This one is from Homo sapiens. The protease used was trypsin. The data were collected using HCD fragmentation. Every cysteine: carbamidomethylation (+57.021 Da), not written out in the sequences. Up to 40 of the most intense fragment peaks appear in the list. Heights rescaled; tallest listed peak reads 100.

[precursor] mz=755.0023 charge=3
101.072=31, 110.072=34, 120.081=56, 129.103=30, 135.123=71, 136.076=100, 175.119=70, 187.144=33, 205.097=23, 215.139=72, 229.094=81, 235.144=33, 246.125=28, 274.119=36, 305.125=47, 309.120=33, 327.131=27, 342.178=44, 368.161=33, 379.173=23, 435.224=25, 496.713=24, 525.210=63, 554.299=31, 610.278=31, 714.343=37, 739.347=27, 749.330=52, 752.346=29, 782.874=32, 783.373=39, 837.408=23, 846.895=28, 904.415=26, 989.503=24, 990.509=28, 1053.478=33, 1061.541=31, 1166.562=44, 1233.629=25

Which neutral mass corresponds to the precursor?
2261.985 Da, obtained as 3 × (m/z − 1.00728).

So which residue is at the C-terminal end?
It is arginine (R).

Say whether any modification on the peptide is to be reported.
Yes, this peptide carries cyclisation to pyroglutamate on the N-terminus.

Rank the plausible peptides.
- [Gln->pyro-Glu]-QSQEDQHRINYEESMMVR	very high, 99%

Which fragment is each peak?
immonium Q 101.072 | immonium H 110.072 | immonium Y 136.076 | y1 175.119 | b3-H2O 309.120 | b3 327.131 | y6-NH3++ 368.161 | b8++ 496.713 | b10++ 610.278 | y11++ 714.343 | precursor-NH3+++ 749.330 | y6 752.346 | y12++ 782.874 | y12++ isotope 783.373 | y13++ 846.895 | y14++ 904.415